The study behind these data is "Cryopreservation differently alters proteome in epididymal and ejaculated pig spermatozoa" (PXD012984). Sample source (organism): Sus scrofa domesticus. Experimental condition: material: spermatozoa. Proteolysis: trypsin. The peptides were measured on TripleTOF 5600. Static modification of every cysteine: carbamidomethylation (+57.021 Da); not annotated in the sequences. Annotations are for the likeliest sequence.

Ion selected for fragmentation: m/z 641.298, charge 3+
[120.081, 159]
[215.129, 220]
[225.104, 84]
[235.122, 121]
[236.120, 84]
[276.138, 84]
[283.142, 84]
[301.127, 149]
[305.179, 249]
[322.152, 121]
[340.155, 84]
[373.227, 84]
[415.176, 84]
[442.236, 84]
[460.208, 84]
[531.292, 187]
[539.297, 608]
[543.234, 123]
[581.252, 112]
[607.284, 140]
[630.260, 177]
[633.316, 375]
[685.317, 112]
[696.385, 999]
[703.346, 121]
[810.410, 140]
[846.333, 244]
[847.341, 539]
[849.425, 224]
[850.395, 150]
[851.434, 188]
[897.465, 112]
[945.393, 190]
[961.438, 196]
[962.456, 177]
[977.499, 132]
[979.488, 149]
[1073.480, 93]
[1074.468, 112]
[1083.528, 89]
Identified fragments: 305.179 y3+ | 442.236 y4+ | 539.297 y5+ | 849.425 y7+ | 977.499 y8+ | 301.127 b2+ | 415.176 b3+ | 543.234 b4+ | 630.260 b5+ | 846.333 b7+ | 945.393 b8+ | 1073.480 b9+ | 685.317 y6-NH3+ | 961.438 parent++ | 322.152 internal PHS | 120.081 Imm-F
Top candidate: YHNQSTDVQFYPHSAK
Conf.: high, 99%
Close rivals: none found
Modified residues: none
Monoisotopic mass: 1920.8755 Da
Share of listed intensity explained: 39%
Bonds covered: 10 of 15
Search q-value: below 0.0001
Observed mass: 1920.872 Da
Residues whose order the peaks leave open: Y1-H2, T6-D7, F10-Y11, S14-K16